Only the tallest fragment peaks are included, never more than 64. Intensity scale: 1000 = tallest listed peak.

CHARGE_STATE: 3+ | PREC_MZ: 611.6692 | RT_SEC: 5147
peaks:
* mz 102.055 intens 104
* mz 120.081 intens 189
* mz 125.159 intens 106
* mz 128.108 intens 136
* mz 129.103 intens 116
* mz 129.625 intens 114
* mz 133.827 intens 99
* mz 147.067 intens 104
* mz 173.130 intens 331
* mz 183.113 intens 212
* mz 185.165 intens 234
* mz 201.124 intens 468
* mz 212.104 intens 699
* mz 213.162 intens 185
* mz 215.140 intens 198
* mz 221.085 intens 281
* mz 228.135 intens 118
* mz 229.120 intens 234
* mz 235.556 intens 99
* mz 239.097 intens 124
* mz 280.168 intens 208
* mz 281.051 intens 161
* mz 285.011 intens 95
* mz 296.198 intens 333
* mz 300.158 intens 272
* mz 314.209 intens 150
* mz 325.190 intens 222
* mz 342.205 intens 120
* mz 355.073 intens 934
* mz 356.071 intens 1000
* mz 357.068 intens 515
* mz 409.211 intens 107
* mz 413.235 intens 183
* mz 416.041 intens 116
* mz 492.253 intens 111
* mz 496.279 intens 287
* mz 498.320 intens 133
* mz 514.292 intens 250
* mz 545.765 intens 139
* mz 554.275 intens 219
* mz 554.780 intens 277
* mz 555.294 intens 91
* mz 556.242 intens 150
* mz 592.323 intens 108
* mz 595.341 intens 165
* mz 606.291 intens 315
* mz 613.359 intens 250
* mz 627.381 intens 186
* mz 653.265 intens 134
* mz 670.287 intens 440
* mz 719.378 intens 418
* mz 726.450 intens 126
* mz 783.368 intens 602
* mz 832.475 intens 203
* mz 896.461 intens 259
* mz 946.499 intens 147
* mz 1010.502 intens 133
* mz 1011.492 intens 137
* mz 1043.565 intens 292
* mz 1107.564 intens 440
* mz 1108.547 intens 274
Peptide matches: {"VTLVEALPNILNM(+15.99)FDK": "99%"}
Precursor error: +5.7 ppm
Bond coverage: 10 of 15
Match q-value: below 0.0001
Protein match: External NADH-ubiquinone oxidoreductase 1, mitochondrial (NDE1, P40215)
Protein positions: 314-329
Neutral mass: 1831.986 Da
Order taken from the database: V1-T2, V4-A6, F14-K16
Annotation: 102.055 imm. E; 120.081 imm. F; 129.103 y1-H2O; 173.130 a2; 183.113 b2-H2O; 201.124 b2; 296.198 b3-H2O; 300.158 int. VEA; 314.209 b3; 325.190 int. LPN; 342.205 int. LVE; 409.211 y3; 545.765 y9-NH3++; 554.275 y9++; 554.780 y9++ iso1; 556.242 y4; 595.341 b6-H2O; 606.291 y5-CH4SO; 613.359 b6; 653.265 y5-NH3; 670.287 y5; 719.378 y6-CH4SO; 726.450 b7; 783.368 y6; 896.461 y7; 946.499 y8-CH4SO; 1010.502 y8; 1107.564 y9

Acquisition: Biological source: Saccharomyces cerevisiae. Recorded for this sample: material: mitochondria; genotype: wild type; method: Orbitrap Exploris 480, DDA positive mode. The digestion used trypsin. Fragmentation by HCD.